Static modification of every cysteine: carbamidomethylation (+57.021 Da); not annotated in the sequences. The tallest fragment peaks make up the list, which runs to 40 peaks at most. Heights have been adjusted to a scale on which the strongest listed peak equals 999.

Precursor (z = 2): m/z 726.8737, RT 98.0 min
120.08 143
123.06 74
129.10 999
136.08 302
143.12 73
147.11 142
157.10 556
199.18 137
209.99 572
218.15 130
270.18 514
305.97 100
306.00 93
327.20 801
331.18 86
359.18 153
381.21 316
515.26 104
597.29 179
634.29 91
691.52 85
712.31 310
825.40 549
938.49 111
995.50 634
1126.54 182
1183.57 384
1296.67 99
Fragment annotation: y(1) 147.11; y(2) 218.15; y(3) 381.21; y(5) 597.29; y(6) 712.31; y(7) 825.40; y(8) 938.49; y(9) 995.50; y(10) 1126.54; y(11) 1183.57; b(1) 157.10; b(2) 270.18; b(3) 327.20; b(5) 515.26; a(1) 129.10; internal LGMG 359.18; Imm-Y 136.08
Peptide: (carb)-ILGMGIIDSEYAK
Certainty: 0.90
Elemental formula: C64H105N15O21S
Calculated monoisotopic mass: 1451.7330 Da
Mass error: -0.1 ppm
Intensity explained: 80%
Backbone bonds with an ion: 11 of 12
Organism: Clostridioides difficile
Precursor neutral mass: 1451.733 Da

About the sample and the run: The sample under study is from Clostridioides difficile 630. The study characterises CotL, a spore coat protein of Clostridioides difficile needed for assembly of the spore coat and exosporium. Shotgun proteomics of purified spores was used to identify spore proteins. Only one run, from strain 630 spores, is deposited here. Recorded for this sample: strain: 630; material: spores; extract: total spore proteins, urea 8 M. The digesting enzyme was trypsin. Acquisition details: instrument Q Exactive HF, fragmentation HCD.